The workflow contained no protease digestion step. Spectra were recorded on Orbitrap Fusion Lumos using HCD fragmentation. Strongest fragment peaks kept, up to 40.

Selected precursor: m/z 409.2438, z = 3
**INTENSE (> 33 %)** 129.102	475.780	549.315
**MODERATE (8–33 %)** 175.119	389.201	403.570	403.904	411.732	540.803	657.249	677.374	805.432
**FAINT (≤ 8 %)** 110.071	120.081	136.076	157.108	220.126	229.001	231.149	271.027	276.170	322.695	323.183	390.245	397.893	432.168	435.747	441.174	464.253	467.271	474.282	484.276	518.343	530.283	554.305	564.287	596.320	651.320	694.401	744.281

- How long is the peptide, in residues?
  It has 9 residues.

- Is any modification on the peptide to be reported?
  None.

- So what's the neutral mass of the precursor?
  1224.710 Da; that is (m/z − 1.00728) times 3.

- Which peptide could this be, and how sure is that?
  KFKQLYRSR
Confidence in the match: 99%

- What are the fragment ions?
  imm(F) (120.081) | imm(Y) (136.076) | y1-H2O (157.108) | y1 (175.119) | b2 (276.170) | precursor-NH3^3 (403.570) | precursor-NH3^3 M+1 (403.904) | y6^2 (411.732) | y7-NH3^2 (467.271) | b7-NH3^2 (474.282) | y7^2 (475.780) | y8-NH3^2 (540.803) | y8^2 (549.315) | y4-NH3 (564.287) | y5-NH3 (677.374) | y5 (694.401) | y6-NH3 (805.432)

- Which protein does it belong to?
  Heme oxygenase 1 (HMOX1, P09601), residues 177 to 185.

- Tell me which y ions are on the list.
  y1, y5, y6, y7 and y8.

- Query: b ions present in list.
  b2.

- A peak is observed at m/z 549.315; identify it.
  The annotation at m/z 549.315 is y8^2, which stands for the last 8 residues (FKQLYRSR), charge 2+.